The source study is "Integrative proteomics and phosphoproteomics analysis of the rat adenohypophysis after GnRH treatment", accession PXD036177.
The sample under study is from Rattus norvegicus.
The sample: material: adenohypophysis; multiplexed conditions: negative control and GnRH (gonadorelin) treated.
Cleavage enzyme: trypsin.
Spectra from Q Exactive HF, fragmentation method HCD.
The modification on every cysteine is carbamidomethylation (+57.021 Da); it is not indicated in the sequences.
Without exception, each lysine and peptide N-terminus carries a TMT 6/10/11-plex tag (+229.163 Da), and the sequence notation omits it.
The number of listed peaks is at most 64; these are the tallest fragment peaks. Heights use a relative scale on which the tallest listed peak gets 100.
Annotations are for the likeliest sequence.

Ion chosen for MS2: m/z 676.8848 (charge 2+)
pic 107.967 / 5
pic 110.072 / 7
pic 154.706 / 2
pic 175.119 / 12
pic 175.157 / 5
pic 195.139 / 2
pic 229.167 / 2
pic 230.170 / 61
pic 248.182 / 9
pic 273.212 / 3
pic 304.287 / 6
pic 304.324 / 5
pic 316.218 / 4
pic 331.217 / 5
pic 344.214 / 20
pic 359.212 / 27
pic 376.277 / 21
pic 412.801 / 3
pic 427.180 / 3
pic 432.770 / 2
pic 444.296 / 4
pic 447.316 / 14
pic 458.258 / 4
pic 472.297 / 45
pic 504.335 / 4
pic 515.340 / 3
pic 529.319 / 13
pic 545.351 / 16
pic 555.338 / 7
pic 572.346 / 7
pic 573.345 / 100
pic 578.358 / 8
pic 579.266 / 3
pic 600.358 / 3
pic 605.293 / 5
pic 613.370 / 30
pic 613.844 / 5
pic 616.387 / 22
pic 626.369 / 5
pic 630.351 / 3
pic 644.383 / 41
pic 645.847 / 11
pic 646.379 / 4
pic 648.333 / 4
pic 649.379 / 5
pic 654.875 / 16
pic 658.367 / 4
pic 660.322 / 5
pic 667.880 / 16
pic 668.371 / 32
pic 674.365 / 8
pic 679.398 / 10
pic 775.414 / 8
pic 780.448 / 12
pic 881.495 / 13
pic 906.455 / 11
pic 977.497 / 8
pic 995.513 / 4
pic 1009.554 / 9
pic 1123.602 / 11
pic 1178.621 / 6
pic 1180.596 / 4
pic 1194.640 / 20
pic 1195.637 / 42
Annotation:
  376.277 y1 +K
  447.316 y2 +A
  578.358 y3 +M
  679.398 y4 +T
  780.448 y5 +T
  881.495 y6 +T
  1009.554 y7 +Q
  344.214 b1 +N
  674.365 b4 +QTT
  775.414 b5 +T
  906.455 b6 +M
  977.497 b7 +A
  316.218 a1
  667.880 prec-H2O++
  668.371 prec-NH3++
  230.170 intact tag
Shortlist:
- NQTTTMAK: firm
Mods: only the fixed ones; Formula: C51[13C]8H103N13[15N]2O18S; Calculated monoisotopic mass: 1351.7535 Da; Share of listed intensity explained: 31%; Bond coverage: 7 of 7; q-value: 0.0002; Taxon: Rattus norvegicus; Measured neutral mass: 1351.755 Da; Residues the ladder does not order: none